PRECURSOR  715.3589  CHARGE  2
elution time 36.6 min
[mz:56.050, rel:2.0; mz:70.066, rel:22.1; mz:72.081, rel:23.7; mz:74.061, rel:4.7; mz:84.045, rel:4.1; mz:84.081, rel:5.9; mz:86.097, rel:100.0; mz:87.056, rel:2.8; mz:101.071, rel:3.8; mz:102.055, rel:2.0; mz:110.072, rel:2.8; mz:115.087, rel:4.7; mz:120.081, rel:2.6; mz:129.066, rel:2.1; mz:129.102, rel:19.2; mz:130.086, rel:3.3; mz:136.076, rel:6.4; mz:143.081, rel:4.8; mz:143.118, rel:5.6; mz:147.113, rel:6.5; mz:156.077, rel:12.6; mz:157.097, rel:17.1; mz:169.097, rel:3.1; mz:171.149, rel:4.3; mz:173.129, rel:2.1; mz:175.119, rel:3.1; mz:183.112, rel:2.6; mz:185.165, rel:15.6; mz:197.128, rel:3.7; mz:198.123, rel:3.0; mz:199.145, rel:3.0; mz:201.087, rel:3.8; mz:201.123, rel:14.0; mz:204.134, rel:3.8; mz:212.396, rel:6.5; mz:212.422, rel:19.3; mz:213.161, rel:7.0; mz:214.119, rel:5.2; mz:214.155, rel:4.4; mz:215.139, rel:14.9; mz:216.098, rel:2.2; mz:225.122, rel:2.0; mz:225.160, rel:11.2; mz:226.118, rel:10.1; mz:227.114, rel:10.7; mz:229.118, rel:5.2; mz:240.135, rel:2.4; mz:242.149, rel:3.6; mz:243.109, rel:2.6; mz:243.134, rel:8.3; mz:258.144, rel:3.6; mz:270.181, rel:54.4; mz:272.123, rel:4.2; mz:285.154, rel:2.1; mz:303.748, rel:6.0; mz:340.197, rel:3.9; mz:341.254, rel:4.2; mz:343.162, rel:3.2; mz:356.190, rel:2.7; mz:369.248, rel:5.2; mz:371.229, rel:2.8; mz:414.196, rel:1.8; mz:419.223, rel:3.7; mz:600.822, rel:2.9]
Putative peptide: GVLVTSGM[+15.9949]SNQIAH
Reliability: doubtful
Other contenders: none found
Measured neutral mass: 1428.703 Da
Marked peaks:
156.077  y1
227.114  y2
340.197  y3
157.097  b2
270.181  b3
369.248  b4
129.102  a2
341.254  a4
173.129  int(VT-CO)
183.112  int(VT-H2O)
185.165  int(VL-CO)
201.123  int(VT)
213.161  int(VL)
214.155  int(QI-CO)
242.149  int(QI)
243.109  int(NQ)
356.190  int(NQI)
72.081  immonium V
74.061  immonium T
84.045  immonium Q-NH3
86.097  immonium L/I
87.056  immonium N
101.071  immonium Q
110.072  immonium H

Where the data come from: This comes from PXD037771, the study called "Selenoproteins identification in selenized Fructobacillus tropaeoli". Species sampled: Fructobacillus tropaeoli. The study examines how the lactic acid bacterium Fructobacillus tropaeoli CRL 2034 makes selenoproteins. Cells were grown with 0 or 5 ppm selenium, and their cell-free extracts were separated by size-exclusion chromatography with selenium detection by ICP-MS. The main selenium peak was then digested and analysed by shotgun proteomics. The digesting enzyme was trypsin. Which instrument and fragmentation? Q Exactive HF and HCD.